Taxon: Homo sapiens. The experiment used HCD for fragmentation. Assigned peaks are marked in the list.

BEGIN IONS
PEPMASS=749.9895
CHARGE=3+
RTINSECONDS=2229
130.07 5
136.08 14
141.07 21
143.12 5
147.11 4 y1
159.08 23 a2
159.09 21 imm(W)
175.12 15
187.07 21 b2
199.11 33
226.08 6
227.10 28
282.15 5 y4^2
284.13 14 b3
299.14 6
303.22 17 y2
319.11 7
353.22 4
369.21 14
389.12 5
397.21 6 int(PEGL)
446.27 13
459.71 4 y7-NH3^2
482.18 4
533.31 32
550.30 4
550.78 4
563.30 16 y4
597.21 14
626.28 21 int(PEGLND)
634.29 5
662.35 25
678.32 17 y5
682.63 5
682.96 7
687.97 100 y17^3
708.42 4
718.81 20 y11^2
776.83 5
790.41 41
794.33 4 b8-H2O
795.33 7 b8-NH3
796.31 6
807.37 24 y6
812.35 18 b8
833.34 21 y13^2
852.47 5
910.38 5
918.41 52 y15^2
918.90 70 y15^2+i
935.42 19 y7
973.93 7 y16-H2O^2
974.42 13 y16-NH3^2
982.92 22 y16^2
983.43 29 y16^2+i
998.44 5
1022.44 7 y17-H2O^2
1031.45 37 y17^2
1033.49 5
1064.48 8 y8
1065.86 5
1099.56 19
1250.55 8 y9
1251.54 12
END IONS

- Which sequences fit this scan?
  GEPEGLNDGEWEQEDMERK (secure)